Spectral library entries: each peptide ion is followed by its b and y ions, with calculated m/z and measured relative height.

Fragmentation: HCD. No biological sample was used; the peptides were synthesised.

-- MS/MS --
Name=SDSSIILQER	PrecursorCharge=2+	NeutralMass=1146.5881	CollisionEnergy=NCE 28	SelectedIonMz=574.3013
MZ,Relative intensity,Annotation
175.12,5,y1
203.07,26,b2
290.10,10,b3
304.16,8,y2
377.13,8,b4
386.24,2,y6++
432.22,26,y3
473.27,1,y8++
490.21,10,b5
545.30,61,y4
603.30,5,b6
658.39,100,y5
716.38,1,b7
771.47,24,y6
858.50,17,y7
945.54,18,y8

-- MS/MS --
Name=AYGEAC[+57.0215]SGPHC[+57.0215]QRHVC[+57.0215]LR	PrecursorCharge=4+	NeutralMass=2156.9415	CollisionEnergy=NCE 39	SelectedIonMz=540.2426
MZ,Relative intensity,Annotation
175.12,39,y1
235.11,24,b2
288.20,11,y2
292.13,8,b3
420.73,11,y6++
448.23,13,y3
473.90,8,y11+++
484.76,5,y7++
502.91,8,y12+++
556.25,21,y13+++
564.78,32,y8++
579.93,18,y14+++
633.31,21,y9++
681.84,39,y10++
684.36,18,y5
710.35,74,y11++
753.86,100,y12++
833.88,58,y13++
869.40,47,y14++

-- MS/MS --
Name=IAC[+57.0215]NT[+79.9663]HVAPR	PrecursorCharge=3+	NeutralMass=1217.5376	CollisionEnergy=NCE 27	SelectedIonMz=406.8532
MZ,Relative intensity,Annotation
175.12,13,y1
185.13,11,b2
272.17,24,y2
290.17,6,y5++
343.21,31,y3
437.70,6,y7++
442.28,22,y4
517.72,30,y8++
553.23,100,y9++
579.34,14,y5
874.39,3,y7

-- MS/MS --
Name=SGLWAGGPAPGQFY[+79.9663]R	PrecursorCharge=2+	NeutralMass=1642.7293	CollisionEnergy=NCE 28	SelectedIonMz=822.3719
MZ,Relative intensity,Annotation
175.12,6,y1
258.14,15,b3
444.22,22,b4
508.22,4,y8++
515.26,27,b5
565.22,14,y3
572.28,12,b6
600.76,3,y11++
629.30,14,b7
693.80,12,y12++
797.39,12,b9
847.35,78,y6
1015.44,57,y8
1129.48,100,y10
1200.52,58,y11

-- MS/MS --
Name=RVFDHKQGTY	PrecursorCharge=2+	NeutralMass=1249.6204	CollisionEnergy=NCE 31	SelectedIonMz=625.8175
MZ,Relative intensity,Annotation
182.08,14,y1
256.18,3,b2
283.13,10,y2
328.17,2,b5++
340.15,2,y3
392.22,45,b6++
403.25,6,b3
456.25,99,b7++
468.21,13,y4
484.76,37,b8++
518.27,100,b4
535.28,66,b9++
596.30,19,y5
655.33,33,b5
733.36,24,y6
783.43,35,b6
848.39,2,y7
911.48,5,b7
968.51,2,b8
995.46,1,y8
1094.53,1,y9

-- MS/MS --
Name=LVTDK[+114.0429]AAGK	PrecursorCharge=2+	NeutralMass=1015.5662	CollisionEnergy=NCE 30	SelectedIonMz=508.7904
MZ,Relative intensity,Annotation
147.11,12,y1
204.13,8,y2
213.16,26,b2
275.17,5,y3
346.21,8,y4
402.71,12,y7++
452.25,14,y8++
588.35,11,y5
703.37,13,y6
742.41,1,b6
804.42,100,y7
813.45,2,b7
903.49,13,y8

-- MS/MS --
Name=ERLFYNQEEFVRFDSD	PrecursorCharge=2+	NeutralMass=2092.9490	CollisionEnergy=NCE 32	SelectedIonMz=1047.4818
MZ,Relative intensity,Annotation
221.08,4,y2
286.15,8,b2
605.28,4,b9++
639.27,5,y5
806.40,14,b12++
879.93,4,b13++
885.41,8,y7
937.45,100,b14++
980.96,10,b15++
982.96,30,y15++
1014.45,8,y8
1080.51,8,b8
1209.55,12,b9
1356.62,4,b10
1455.69,5,b11
1548.66,10,y12
1808.81,5,y14

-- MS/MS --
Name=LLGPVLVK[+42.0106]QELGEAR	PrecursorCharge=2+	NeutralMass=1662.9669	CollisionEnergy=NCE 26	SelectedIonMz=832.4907
MZ,Relative intensity,Annotation
175.12,6,y1
227.18,15,b2
246.16,10,y2
284.20,6,b3
375.20,5,y3
432.22,24,y4
480.32,23,b5
545.30,17,y5
592.84,11,y10++
593.40,17,b6
674.35,16,y6
690.90,56,y12++
692.47,16,b7
719.41,100,y13++
775.95,19,y14++
802.41,42,y7
862.58,6,b8
972.51,83,y8
1071.58,68,y9
1119.68,4,b10
1184.66,51,y10
1232.76,4,b11
1283.73,12,y11
1380.78,6,y12
1437.81,21,y13

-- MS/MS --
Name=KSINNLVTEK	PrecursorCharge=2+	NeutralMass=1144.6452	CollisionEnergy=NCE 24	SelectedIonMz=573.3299
MZ,Relative intensity,Annotation
147.11,21,y1
216.13,9,b2
276.16,12,y2
329.22,3,b3
377.20,28,y3
476.27,10,y4
589.36,7,y5
670.39,8,b6
703.40,7,y6
769.46,18,b7
817.44,23,y7
870.50,15,b8
930.53,24,y8
999.55,28,b9
1017.56,100,y9

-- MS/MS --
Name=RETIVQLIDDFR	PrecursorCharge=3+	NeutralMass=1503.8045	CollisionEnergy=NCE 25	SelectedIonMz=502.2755
MZ,Relative intensity,Annotation
175.12,2,y1
250.65,1,b4++
300.18,22,b5++
322.19,41,y2
333.17,14,y5++
364.21,27,b6++
387.20,5,b3
389.71,5,y6++
420.75,16,b7++
437.21,15,y3
453.74,4,y7++
477.29,1,b8++
500.28,90,b4
503.27,1,y8++
552.24,99,y4
599.35,81,b5
665.33,100,y5
727.41,87,b6
778.41,70,y6
840.49,43,b7
906.47,16,y7

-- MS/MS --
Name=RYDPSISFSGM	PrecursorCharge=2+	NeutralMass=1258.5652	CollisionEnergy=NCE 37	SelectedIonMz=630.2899
MZ,Relative intensity,Annotation
150.06,61,y1
207.08,40,y2
294.11,17,y3
435.20,100,b3
532.25,4,b4
619.28,33,b5
732.37,34,b6
819.40,27,b7
966.47,14,b8
1053.50,9,b9
1110.52,8,b10

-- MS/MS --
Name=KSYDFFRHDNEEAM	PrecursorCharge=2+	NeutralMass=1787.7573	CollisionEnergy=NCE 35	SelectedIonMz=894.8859
MZ,Relative intensity,Annotation
150.06,71,y1
216.13,37,b2
221.10,34,y2
350.14,2,y3
379.20,17,b3
494.22,63,b4
541.26,5,b8++
593.22,5,y5
598.78,32,b9++
641.29,17,b5
648.28,12,y10++
655.80,41,b10++
720.32,68,b11++
784.84,100,b12++
787.32,7,y12++
788.36,10,b6
820.36,54,b13++
830.84,7,y13++
845.31,20,y7
944.46,27,b7
1001.41,20,y8
1081.52,12,b8
1148.48,24,y9
1196.55,27,b9
1295.55,32,y10
1310.59,5,b10
1410.57,12,y11

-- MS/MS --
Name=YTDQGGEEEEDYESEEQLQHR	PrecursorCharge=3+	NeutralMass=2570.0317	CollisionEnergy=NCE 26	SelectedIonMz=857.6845
MZ,Relative intensity,Annotation
175.12,8,y1
265.12,34,b2
312.18,13,y2
380.15,9,b3
405.71,1,y6++
440.24,11,y3
470.24,3,y7++
508.20,11,b4
513.75,4,y8++
553.32,7,y4
565.23,4,b5
578.27,3,y9++
659.80,6,y10++
681.38,7,y5
717.32,6,y11++
781.84,9,y12++
810.42,8,y6
846.36,20,y13++
910.88,24,y14++
939.46,5,y7
975.40,15,y15++
1003.91,33,y16++
1026.50,17,y8
1032.42,100,y17++
1096.45,16,y18++
1153.97,56,y19++
1204.49,11,y20++
1253.44,5,b11
1318.60,6,y10
1433.63,4,y11

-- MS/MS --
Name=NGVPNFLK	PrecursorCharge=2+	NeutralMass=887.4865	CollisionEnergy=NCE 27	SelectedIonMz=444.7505
MZ,Relative intensity,Annotation
147.11,3,y1
172.07,31,b2
260.20,1,y2
271.14,32,b3
309.68,17,y5++
407.27,4,y3
521.31,2,y4
618.36,100,y5
717.43,4,y6
774.45,5,y7